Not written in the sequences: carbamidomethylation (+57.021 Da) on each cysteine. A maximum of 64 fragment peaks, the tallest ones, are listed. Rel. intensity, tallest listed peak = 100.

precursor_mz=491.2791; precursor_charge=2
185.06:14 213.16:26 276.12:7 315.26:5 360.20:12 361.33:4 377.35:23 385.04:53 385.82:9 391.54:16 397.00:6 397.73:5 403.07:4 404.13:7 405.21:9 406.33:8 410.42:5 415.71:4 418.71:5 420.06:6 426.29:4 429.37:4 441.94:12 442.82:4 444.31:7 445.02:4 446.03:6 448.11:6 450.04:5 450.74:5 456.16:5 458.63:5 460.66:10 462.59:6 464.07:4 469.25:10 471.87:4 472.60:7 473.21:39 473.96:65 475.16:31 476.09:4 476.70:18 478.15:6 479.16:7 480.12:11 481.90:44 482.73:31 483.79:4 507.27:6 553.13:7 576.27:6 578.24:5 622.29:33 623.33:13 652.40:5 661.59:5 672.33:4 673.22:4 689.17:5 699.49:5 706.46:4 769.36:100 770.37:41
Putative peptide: VLFFAQTR, 99%
Modifications: none
Formula: C47H72N12O11
Calculated mass: 980.5444 Da
Mass error: -0.7 ppm
Explained intensity: 45%
Observed mass: 980.544 Da
Residues the ladder does not order: T7-R8
Fragment assignments:
185.06,a2
213.16,b2
276.12,y2
360.20,b3
361.33,b3+i
385.04,y6²⁺
404.13,y3
441.94,y7²⁺
481.90,precursor-H2O²⁺
507.27,b4
578.24,b5
622.29,y5
623.33,y5+i
706.46,b6
769.36,y6
770.37,y6+i

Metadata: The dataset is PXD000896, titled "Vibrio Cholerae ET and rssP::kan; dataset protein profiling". Species of origin: Vibrio cholerae. Sample details: strain: N16961 (El Tor O1); material: culture supernatant; genotype: wild type; medium: LB broth; fraction: gel segment 10. The protease used was trypsin. Instrument used: LTQ Orbitrap Velos. Fragments were measured at unit resolution, so match them within 0.5 m/z.